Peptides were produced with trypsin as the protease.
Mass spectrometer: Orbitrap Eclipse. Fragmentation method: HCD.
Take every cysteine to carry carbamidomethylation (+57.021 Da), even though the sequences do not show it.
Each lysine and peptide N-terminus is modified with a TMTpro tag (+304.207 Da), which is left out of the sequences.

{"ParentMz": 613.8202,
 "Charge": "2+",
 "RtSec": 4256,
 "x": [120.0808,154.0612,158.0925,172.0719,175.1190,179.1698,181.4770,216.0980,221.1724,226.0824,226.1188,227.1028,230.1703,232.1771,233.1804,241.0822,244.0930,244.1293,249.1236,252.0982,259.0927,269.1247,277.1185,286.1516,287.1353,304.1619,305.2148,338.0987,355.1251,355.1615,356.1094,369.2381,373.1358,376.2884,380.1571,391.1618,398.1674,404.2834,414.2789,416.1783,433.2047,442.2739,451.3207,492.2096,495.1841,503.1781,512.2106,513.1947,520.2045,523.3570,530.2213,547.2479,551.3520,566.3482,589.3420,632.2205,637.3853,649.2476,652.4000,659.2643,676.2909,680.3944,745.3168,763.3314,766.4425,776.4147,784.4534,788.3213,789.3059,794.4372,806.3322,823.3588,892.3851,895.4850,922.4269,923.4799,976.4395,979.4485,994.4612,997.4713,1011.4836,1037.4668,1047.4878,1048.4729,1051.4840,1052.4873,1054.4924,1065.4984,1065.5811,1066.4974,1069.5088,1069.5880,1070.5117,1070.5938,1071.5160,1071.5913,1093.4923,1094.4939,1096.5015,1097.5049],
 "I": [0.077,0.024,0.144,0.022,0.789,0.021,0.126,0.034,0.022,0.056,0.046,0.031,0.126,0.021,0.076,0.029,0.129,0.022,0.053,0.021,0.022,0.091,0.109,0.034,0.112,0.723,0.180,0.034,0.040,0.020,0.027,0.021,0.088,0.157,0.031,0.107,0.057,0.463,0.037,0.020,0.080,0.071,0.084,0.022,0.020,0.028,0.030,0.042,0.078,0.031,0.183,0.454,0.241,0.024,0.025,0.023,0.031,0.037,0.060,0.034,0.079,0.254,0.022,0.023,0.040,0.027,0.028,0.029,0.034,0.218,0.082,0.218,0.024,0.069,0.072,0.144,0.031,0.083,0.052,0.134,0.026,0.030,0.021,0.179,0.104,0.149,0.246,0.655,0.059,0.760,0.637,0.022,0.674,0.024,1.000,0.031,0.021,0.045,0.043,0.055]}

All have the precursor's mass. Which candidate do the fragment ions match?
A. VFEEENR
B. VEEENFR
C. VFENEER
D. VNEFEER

(C)

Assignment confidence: confident
Ion assignments:
175.1190 y1
304.1619 y2
433.2047 y3
547.2479 y4
676.2909 y5
823.3588 y6
404.2834 b1
551.3520 b2
680.3944 b3
794.4372 b4
923.4799 b5
158.0925 y1-17
286.1516 y2-18
287.1353 y2-17
416.1783 y3-17
530.2213 y4-17
659.2643 y5-17
806.3322 y6-17
376.2884 a1
523.3570 a2
652.4000 a3
766.4425 a4
895.4850 a5
355.1251 internal-ENE-18
373.1358 internal-ENE
391.1618 internal-FEN
520.2045 internal-FENE
120.0808 imm. F
305.2148 whole tag